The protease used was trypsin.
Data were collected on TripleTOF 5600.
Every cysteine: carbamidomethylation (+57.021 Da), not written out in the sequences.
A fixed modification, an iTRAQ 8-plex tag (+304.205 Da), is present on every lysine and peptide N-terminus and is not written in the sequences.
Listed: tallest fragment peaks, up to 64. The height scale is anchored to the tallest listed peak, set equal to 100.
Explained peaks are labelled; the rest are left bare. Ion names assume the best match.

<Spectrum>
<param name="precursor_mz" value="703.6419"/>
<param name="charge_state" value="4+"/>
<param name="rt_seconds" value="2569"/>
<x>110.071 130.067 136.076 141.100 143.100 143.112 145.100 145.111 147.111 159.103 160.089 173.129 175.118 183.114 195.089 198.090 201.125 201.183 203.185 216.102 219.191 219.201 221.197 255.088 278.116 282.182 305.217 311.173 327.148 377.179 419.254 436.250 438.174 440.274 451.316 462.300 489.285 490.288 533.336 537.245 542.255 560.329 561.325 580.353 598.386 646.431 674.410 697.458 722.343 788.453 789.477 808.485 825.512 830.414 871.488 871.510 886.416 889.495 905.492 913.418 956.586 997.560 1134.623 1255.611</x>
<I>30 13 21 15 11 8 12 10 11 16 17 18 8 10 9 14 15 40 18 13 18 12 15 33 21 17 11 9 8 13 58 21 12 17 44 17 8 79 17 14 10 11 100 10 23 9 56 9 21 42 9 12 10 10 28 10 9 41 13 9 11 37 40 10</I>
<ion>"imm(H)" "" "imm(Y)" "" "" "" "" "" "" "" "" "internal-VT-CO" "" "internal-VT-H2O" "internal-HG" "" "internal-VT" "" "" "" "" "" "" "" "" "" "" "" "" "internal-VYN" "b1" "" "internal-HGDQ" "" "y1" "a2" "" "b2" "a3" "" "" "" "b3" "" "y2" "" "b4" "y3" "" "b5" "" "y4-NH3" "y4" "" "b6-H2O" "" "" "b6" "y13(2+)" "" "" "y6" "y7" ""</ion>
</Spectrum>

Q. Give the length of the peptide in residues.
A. It has 20 residues.

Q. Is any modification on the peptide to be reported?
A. Nope.

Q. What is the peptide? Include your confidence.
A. NAALNTIVTVYNVHGDQVFK (prob. 99%)